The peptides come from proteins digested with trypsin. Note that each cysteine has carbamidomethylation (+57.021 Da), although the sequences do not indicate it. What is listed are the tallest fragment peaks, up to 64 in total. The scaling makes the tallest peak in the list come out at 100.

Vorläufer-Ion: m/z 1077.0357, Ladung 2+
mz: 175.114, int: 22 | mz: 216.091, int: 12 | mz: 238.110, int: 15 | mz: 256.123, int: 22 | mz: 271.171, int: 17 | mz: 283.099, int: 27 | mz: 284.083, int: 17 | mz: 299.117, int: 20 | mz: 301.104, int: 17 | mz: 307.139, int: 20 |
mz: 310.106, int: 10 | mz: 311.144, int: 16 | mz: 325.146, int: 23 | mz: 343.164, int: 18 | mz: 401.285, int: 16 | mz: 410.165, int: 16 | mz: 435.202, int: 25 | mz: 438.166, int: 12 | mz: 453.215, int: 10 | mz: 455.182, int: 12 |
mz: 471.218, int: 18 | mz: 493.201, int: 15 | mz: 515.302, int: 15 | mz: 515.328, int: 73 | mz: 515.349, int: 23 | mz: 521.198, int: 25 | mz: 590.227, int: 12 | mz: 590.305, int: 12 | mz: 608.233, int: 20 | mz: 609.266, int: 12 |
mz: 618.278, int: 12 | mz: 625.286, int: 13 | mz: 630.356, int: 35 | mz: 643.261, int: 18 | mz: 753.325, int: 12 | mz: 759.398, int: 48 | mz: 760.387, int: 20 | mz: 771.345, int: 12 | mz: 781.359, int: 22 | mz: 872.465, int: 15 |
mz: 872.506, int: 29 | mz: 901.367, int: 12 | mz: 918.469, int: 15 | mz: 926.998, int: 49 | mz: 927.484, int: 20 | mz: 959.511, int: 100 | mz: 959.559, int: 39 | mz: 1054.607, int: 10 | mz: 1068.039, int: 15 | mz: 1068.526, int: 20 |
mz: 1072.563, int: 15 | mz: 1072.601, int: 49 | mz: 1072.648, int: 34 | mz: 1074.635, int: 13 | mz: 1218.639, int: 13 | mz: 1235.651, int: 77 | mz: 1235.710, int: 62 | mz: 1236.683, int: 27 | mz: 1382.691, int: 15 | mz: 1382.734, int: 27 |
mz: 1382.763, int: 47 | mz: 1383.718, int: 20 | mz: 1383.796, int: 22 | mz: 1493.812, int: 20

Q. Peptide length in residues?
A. It contains 19 residues.

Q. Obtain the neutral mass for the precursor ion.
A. 2152.057 Da, obtained as 2 × (m/z − 1.00728).

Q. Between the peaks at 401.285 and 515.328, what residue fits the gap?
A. A difference of 114.043 is observed; it matches asparagine (N), residue mass 114.043.

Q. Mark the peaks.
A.
401.285 → y3 +LLR
515.328 → y4 +N
630.356 → y5 +D
759.398 → y6 +E
959.511 → y8 +SL
1072.601 → y9 +L
1235.651 → y10 +Y
1382.734 → y11 +F
455.182 → b5
643.261 → b7 +TS
1054.607 → y9-H2O
1218.639 → y10-NH3
918.469 → y16-NH3++
283.099 → b3-H2O
284.083 → b3-NH3
438.166 → b5-NH3
753.325 → b8-H2O
901.367 → b9-NH3
1068.039 → precursor-H2O++
1068.526 → precursor-NH3++
471.218 → PGTSQ internal

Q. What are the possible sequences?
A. {"QGDPGTSQFYLSLEDNLLR": 0.99}

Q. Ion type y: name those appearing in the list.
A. y3, y4, y5, y6, y8, y9, y10 and y11.

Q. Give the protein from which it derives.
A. Protein translocase subunit SecA (secA, O25475, Helicobacter pylori), residues 538 to 556.

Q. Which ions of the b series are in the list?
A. b5 and b7.

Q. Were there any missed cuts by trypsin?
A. No.